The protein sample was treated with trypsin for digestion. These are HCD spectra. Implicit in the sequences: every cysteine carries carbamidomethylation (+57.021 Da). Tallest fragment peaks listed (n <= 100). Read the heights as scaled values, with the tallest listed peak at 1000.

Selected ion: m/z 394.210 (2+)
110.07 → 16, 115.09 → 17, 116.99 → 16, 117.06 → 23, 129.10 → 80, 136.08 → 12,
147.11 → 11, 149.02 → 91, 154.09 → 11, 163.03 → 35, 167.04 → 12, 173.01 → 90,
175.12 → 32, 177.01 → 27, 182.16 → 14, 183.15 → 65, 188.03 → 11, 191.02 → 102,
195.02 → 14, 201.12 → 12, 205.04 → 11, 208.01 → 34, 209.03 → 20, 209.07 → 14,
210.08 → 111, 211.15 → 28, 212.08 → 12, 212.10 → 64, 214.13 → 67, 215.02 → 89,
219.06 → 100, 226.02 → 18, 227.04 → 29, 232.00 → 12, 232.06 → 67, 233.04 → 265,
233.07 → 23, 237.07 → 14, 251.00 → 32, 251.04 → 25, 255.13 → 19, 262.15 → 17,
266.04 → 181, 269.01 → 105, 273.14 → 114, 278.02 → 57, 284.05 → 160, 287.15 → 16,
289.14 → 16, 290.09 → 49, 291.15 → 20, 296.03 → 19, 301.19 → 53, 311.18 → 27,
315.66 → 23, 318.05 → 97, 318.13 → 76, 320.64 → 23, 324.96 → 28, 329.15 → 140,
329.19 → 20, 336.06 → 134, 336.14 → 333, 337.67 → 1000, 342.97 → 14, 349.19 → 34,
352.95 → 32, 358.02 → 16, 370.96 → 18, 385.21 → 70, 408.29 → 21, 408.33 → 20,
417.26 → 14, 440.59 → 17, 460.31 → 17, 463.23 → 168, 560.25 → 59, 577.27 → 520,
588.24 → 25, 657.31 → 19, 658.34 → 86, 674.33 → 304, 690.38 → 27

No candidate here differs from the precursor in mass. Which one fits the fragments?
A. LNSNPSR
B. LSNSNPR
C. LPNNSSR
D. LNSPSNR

C: LPNNSSR. b and y ions matched to peaks: 4 for A, 4 for B, 8 for C and 3 for D.

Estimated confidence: 99%
Fragment annotation: y1 at 175.12, y2 at 262.15, y3 at 349.19, y4 at 463.23, y5 at 577.27, y6 at 674.33, y6^2+ at 337.67, b2 at 211.15, y5-NH3 at 560.25, y6-NH3^2+ at 329.15, a2 at 183.15, internal PN at 212.10